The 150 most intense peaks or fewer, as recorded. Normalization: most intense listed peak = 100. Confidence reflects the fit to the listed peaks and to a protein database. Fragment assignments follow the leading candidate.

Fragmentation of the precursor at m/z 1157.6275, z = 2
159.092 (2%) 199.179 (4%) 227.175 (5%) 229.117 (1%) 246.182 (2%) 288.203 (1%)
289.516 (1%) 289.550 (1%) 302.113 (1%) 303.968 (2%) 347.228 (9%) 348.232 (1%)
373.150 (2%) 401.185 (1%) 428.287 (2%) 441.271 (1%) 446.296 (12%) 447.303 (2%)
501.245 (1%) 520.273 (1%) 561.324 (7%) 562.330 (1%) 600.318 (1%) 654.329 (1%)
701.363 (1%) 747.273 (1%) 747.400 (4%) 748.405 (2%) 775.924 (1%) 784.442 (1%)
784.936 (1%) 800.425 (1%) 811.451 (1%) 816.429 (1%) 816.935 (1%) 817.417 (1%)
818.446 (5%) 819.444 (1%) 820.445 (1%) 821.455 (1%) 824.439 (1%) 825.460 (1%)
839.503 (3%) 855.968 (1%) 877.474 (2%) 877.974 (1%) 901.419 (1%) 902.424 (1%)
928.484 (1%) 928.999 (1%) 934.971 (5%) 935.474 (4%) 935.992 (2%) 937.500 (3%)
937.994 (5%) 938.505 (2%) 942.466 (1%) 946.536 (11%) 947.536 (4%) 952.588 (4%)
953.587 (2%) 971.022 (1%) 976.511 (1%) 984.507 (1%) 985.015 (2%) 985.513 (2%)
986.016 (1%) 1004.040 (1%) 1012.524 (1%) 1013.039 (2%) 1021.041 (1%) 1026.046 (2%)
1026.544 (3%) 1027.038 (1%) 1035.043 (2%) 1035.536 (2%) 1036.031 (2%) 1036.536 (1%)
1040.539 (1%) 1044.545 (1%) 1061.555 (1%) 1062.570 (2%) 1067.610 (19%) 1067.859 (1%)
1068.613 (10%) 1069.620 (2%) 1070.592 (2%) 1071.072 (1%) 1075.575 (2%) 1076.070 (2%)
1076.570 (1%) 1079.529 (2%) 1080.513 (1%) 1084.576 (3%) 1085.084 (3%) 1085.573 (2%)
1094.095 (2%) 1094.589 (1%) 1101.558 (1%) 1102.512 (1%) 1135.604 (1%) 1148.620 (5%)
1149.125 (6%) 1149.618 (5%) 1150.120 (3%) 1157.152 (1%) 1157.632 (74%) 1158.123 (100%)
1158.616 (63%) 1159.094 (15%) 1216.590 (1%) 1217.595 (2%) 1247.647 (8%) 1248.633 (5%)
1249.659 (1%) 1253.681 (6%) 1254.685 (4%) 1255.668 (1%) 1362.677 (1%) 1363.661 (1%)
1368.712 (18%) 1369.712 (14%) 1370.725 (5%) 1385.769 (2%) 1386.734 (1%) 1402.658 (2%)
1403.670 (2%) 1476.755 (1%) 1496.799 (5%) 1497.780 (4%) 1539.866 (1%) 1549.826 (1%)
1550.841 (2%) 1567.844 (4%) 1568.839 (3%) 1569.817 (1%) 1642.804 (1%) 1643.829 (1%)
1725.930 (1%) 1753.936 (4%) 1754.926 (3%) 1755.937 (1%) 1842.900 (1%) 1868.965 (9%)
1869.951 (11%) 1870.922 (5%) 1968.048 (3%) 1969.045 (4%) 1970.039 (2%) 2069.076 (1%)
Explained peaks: 246.182 = y2, 347.228 = y3, 446.296 = y4, 561.324 = y5, 747.400 = y6, 818.446 = y7, 946.536 = y8, 1061.555 = y9, 1247.647 = y10, 1362.677 = y11, 816.429 = y13 2+, 937.500 = y15 2+, 1044.545 = y17 2+, 227.175 = b2, 441.271 = b4, 839.503 = b7, 952.588 = b8, 1067.610 = b9, 1253.681 = b10, 1368.712 = b11, 1496.799 = b12, 1567.844 = b13, 784.442 = b13 2+, 1753.936 = b14, 877.474 = b14 2+, 1868.965 = b15, 934.971 = b15 2+, 1968.048 = b16, 984.507 = b16 2+, 2069.076 = b17, 1035.043 = b17 2+, 1084.576 = b18 2+, 428.287 = y4-H2O, 800.425 = y7-H2O, 928.484 = y15-H2O 2+, 928.999 = y15-NH3 2+, 1549.826 = b13-H2O, 1550.841 = b13-NH3, 775.924 = b13-NH3 2+, 1026.046 = b17-H2O 2+, 1026.544 = b17-NH3 2+, 1075.575 = b18-H2O 2+, 199.179 = a2, 1725.930 = a14, 1148.620 = parent-H2O 2+, 1157.632 = parent 2+, 229.117 = internal DL, 302.113 = internal DW, 373.150 = internal AWD, 401.185 = internal WDV, 501.245 = internal WDKA, 159.092 = W immonium, 348.232 = y3 13C, 447.303 = y4 13C, 562.330 = y5 13C, 748.405 = y6 13C, 816.935 = y13 2+ 13C, 819.444 = y7 13C, 877.974 = b14 2+ 13C, 935.474 = b15 2+ 13C, 937.994 = y15 2+ 13C, 947.536 = y8 13C, 953.587 = b8 13C, 985.015 = b16 2+ 13C, 985.513 = b16 2+ 13C2, 986.016 = b16 2+ 13C3, 1027.038 = b17-NH3 2+ 13C, 1035.536 = b17 2+ 13C, 1036.031 = b17 2+ 13C2, 1036.536 = b17 2+ 13C3, 1068.613 = b9 13C, 1069.620 = b9 13C2, 1076.070 = b18-H2O 2+ 13C, 1076.570 = b18-H2O 2+ 13C2, 1085.084 = b18 2+ 13C, 1149.125 = parent-H2O 2+ 13C, 1149.618 = parent-H2O 2+ 13C2, 1150.120 = parent-H2O 2+ 13C3, 1254.685 = b10 13C, 1369.712 = b11 13C, 1370.725 = b11 13C2, 1568.839 = b13 13C, 1754.926 = b14 13C, 1755.937 = b14 13C2, 1969.045 = b16 13C, 1970.039 = b16 13C2
Candidate sequences:
#1 ILVDLERLDWDKAWDVTVK	near certain
Chemical formula: C107H168N26O31; Precursor mass error: +1.5 ppm; Backbone bonds with an ion: 15 of 18; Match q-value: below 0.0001; Observed mass: 2313.240 Da; Stretches of unproven order: V3-D4, L5-E6

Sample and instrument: Organism of origin: Mus musculus. Proteolysis: trypsin. Spectra from Q Exactive HF, fragmentation method HCD.